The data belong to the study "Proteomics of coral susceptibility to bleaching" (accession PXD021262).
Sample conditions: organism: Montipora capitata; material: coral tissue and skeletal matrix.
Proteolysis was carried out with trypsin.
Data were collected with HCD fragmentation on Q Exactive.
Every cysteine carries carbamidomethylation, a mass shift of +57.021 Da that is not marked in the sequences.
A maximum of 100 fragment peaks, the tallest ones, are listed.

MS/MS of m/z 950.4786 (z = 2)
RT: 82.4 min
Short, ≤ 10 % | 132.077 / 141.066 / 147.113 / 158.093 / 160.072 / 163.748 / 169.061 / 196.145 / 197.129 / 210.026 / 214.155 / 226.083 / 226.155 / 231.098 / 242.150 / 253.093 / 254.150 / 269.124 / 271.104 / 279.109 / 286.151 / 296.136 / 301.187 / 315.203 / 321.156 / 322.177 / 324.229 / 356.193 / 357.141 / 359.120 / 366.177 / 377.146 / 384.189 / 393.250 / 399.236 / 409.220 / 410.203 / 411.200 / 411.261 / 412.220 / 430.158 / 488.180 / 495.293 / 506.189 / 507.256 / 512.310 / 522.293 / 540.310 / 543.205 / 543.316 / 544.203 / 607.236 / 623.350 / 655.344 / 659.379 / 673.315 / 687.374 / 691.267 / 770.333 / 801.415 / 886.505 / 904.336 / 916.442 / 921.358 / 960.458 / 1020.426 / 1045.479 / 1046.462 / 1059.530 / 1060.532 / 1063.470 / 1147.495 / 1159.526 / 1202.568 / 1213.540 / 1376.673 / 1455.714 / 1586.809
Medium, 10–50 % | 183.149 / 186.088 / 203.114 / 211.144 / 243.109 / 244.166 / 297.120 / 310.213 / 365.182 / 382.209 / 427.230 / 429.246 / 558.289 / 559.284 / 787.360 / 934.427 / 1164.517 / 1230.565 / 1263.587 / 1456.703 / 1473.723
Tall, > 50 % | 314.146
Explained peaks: 147.113 = y1 +K, 244.166 = y2 +P, 315.203 = y3 +A, 429.246 = y4 +N, 558.289 = y5 +E, 673.315 = y6 +D, 787.360 = y7 +N, 934.427 = y8 +F, 1063.470 = y9 +E, 1164.517 = y10 +T, 1263.587 = y11 +V, 1376.673 = y12 +L, 1473.723 = y13 +P, 1586.809 = y14 +L, 186.088 = b2 +AN, 314.146 = b3 +Q, 427.230 = b4 +L, 226.155 = y2-H2O, 412.220 = y4-NH3, 770.333 = y7-NH3, 1147.495 = y10-NH3, 1455.714 = y13-H2O, 1456.703 = y13-NH3, 169.061 = b2-NH3, 296.136 = b3-H2O, 297.120 = b3-NH3, 409.220 = b4-H2O, 410.203 = b4-NH3, 507.256 = b5-NH3, 158.093 = a2, 286.151 = a3, 399.236 = a4, 183.149 = int(LP-CO), 211.144 = int(LP), 214.155 = int(QL-CO), 231.098 = int(TE), 242.150 = int(QL), 243.109 = int(NQ), 310.213 = int(PLV), 324.229 = int(LPL), 356.193 = int(NQL), 359.120 = int(NDE), 377.146 = int(FND), 411.261 = int(PLVT), 430.158 = int(DENA), 506.189 = int(EFND), 687.374 = int(PLVTEF)
Putative peptide: ANQLPLVTEFNDENAPK
Match probability: 99%
Elemental formula: C83H130N22O29
Theoretical neutral mass: 1898.9374 Da
Error: +2.8 ppm
Share of listed intensity explained: 72%
Bonds covered: 15 of 16
Precursor neutral mass: 1898.943 Da
Order taken from the database: A1-N2